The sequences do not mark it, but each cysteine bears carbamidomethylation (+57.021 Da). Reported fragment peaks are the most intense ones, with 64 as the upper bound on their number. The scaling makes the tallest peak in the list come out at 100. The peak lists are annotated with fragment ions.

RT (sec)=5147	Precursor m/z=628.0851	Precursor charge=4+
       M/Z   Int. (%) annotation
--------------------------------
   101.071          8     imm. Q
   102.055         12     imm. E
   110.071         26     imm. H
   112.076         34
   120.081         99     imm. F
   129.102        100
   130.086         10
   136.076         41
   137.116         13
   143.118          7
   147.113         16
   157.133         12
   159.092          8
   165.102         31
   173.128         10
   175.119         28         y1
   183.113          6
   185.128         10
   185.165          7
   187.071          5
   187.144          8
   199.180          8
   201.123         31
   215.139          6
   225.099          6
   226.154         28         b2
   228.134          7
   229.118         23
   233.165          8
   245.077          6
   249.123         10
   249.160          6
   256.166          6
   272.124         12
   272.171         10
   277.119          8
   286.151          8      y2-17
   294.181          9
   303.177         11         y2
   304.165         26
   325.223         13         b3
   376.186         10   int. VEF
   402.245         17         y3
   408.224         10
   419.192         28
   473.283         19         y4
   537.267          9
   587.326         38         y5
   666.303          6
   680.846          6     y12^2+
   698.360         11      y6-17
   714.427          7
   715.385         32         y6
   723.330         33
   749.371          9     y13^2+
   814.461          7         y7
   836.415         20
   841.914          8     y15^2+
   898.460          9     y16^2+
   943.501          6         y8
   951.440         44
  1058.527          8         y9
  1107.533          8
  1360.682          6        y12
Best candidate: PKVEFLLNAHSSKDEVQNAVQR (prob. 99%)
Elemental formula: C109H177N33O35
Theoretical neutral mass: 2508.3085 Da
Precursor mass error: +1.1 ppm
Bond coverage: 15 of 21
From protein: Collagen alpha-3(VI) chain (COL6A3, P12111)
Location: 1280-1301
Stretches of unproven order: P1-K2, E4-L6, N8-A9, S11-K13

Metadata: The sample derives from Homo sapiens. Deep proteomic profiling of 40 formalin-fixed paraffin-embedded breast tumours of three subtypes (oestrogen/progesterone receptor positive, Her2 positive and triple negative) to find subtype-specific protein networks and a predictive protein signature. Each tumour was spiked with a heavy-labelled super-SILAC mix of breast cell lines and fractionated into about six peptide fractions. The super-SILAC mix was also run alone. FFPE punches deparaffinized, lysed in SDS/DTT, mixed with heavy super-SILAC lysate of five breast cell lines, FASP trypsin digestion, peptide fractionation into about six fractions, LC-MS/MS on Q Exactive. Conditions of this sample: material: breast tumour tissue (FFPE) spiked with super-SILAC mix. For these spectra the fragmentation method was HCD.